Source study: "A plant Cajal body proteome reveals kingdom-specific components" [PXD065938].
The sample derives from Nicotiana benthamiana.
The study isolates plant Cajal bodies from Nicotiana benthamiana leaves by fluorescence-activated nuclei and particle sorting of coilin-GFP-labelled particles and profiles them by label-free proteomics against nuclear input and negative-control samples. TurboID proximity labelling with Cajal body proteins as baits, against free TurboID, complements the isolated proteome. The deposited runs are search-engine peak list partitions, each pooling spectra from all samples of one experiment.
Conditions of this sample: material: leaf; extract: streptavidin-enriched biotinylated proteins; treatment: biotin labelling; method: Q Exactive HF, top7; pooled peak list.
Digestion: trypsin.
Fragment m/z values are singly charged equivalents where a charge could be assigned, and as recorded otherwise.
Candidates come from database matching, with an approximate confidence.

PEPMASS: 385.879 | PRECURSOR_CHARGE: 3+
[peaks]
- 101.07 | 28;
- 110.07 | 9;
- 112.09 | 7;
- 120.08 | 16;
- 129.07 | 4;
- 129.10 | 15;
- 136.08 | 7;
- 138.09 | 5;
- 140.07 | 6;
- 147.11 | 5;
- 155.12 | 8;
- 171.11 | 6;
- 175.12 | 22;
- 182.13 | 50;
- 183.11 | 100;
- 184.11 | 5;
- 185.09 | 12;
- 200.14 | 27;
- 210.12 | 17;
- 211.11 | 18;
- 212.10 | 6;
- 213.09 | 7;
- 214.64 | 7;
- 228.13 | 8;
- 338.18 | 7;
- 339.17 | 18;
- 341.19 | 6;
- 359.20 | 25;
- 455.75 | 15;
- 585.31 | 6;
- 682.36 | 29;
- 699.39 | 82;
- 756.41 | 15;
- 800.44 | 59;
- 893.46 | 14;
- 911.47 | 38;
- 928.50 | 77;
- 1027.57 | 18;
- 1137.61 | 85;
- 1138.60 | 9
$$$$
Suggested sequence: QVQTPSRPSR [near certain, 99%]
Modified residues: none
Theoretical neutral mass: 1154.6156 Da
Share of listed intensity explained: 58%
Bond coverage: 6 of 9
Assigned peaks:
699.39 → y6
928.50 → y8
800.44 → y7
911.47 → y8-NH3
682.36 → y6-NH3
101.07 → a1
200.14 → a2
359.20 → y3
175.12 → y1
211.11 → b2-NH3
339.17 → b3-NH3
1027.57 → y9
210.12 → b2-H2O
455.75 → y8-H2O 2+
185.09 → int. PS
228.13 → b2
112.09 → R-NH3 immonium
338.18 → b3-H2O
341.19 → y3-H2O
585.31 → y5-NH3